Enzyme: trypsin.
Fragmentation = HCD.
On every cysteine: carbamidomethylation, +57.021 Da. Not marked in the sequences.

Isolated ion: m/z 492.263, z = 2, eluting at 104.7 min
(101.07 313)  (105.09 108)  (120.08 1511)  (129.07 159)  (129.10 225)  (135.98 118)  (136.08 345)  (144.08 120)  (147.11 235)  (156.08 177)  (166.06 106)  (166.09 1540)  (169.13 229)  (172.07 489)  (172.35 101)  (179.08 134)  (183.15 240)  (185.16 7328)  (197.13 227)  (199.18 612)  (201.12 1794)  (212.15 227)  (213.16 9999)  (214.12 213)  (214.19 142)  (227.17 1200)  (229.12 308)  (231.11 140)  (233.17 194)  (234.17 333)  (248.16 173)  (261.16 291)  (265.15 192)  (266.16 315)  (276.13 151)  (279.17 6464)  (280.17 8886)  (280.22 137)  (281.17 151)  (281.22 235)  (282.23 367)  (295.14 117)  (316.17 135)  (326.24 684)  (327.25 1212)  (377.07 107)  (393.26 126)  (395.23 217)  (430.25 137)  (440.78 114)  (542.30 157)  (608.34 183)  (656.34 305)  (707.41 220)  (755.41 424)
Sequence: DIVNFFTK
Probability: 90%
Could also be: -
PTMs: none
Formula: C47H70N10O13
Neutral mass: 982.511 Da
Residues the ladder does not order: D1-I2
Assignments: imm(F) at 120.08; y1-H2O+ at 129.10; y1+ at 147.11; a2+ at 201.12; b2+ at 229.12; y2+ at 248.16; y3+ at 395.23; y4+ at 542.30; y5+ at 656.34; y6+ at 755.41